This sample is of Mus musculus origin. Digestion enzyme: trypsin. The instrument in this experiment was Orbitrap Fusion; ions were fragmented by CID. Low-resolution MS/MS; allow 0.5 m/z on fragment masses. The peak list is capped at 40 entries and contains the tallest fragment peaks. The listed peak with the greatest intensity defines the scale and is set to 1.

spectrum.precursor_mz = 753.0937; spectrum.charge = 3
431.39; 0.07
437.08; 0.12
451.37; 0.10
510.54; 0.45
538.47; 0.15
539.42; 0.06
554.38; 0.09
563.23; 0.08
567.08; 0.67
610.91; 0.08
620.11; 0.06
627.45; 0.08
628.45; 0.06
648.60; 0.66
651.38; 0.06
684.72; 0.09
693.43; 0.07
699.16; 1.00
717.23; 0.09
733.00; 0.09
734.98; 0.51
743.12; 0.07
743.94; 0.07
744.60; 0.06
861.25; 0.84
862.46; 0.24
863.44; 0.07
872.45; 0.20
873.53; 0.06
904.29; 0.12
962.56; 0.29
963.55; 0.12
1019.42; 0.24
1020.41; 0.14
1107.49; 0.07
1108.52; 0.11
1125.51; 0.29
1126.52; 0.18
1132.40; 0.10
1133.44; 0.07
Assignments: {"451.37": "y3", "538.47": "y4", "651.38": "y5", "861.25": "y7", "431.39": "y7++", "962.56": "y8", "1125.51": "y9", "563.23": "y9++", "620.11": "y10++", "693.43": "y11++", "872.45": "b6", "1019.42": "b7", "510.54": "b7++", "1132.40": "b8", "567.08": "b8++", "648.60": "b9++", "699.16": "b10++", "904.29": "b14++", "1107.49": "y9-H2O", "1108.52": "y9-NH3", "554.38": "y9-H2O++", "610.91": "y10-H2O++", "539.42": "y4 iso1", "873.53": "b6 iso1", "963.55": "y8 iso1", "1020.41": "b7 iso1", "1126.52": "y9 iso1", "1133.44": "b8 iso1"}
Peptide matches:
1. (tmt)-VLTEEAFIYTPLLSYLR, probability 99%
Mods: a TMT 6/10/11-plex tag on the N-terminus
Formula: C105[13C]4H170N21[15N]O29
Monoisotopic mass: 2256.2609 Da
Explained intensity: 81%
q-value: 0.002
Precursor neutral mass: 2256.259 Da
Residues the ladder does not order: V1-A6, P11-L12, Y15-R17